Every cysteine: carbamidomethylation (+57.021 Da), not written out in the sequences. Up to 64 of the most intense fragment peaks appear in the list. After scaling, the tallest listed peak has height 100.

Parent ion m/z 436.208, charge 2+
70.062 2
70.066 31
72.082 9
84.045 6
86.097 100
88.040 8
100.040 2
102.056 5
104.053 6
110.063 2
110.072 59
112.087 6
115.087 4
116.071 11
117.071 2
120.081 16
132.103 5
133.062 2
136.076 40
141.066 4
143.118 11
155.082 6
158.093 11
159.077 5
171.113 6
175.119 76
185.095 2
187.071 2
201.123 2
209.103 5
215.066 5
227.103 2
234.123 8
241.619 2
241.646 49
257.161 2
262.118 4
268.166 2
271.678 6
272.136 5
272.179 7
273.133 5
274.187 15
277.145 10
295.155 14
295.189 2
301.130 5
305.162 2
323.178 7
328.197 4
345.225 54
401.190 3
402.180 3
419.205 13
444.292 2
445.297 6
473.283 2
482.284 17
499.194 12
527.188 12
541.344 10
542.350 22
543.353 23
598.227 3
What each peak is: 175.119 y1 +R | 274.187 y2 +V | 345.225 y3 +A | 482.284 y4 +H | 241.646 y4²⁺ | 323.178 y5²⁺ +Y | 527.188 b4 | 598.227 b5 +A | 158.093 y1-NH3 | 257.161 y2-NH3 | 328.197 y3-NH3 | 84.045 a1 | 499.194 a4 | 143.118 internal AV-CO | 171.113 internal AV | 209.103 internal HA | 273.133 internal YH-CO | 301.130 internal YH | 72.082 imm. V | 88.040 imm. D | 110.072 imm. H | 112.087 imm. R-NH3 | 136.076 imm. Y
Putative peptide: [Gln->pyro-Glu]-QDYHAVR
Conf.: firm, 99%
Other candidates: none found
Calculated mass: 870.3984 Da
Intensity explained: 54%
From protein: Calcium-transporting ATPase (ATP2B4, A0ABI7YRU4)
Location: 548-554
Precursor neutral mass: 870.401 Da
Residues whose order the peaks leave open: Q1-D2

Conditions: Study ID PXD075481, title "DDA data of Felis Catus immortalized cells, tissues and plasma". Taxon: Felis catus. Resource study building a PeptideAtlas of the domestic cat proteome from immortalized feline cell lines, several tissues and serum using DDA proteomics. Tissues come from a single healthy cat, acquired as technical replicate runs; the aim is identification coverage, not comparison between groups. For digestion, trypsin was used. Which instrument and fragmentation? Q Exactive HF and HCD.